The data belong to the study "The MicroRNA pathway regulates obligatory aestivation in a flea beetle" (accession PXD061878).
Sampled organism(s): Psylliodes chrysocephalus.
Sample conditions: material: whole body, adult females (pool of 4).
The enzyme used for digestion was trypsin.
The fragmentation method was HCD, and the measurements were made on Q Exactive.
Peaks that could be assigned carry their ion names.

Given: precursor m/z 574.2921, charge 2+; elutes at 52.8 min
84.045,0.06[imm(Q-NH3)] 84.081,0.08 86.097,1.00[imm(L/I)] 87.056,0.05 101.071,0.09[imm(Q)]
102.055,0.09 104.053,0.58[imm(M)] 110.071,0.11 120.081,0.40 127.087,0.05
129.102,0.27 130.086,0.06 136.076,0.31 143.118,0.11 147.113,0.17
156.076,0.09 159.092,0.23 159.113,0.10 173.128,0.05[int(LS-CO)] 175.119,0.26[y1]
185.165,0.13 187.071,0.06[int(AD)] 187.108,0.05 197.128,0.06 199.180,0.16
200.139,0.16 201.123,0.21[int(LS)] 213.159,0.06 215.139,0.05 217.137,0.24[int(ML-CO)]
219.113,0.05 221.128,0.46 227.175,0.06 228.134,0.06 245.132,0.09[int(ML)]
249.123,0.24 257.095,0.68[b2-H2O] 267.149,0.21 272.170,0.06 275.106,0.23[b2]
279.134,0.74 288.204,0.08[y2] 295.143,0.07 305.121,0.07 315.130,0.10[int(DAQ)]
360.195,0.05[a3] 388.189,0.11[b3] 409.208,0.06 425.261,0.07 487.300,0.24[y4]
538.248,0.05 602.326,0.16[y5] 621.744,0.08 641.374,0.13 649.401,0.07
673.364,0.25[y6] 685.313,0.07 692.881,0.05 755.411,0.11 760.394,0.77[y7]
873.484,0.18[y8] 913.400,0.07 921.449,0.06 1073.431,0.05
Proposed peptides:
- [+42.0106]-TMLSADAQIR 0.99
PTMs: acetylation on the N-terminus
Molecular formula: C47H82N14O17S
Calculated monoisotopic mass: 1146.5703 Da
Explained intensity: 49%
Bonds covered: 7 of 9
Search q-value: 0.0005
From protein: Uncharacterized protein (PSYICH_LOCUS10326, A0A9P0D3S1)
Residues: 2-11
Residues whose order the peaks leave open: T1-M2, A7-Q8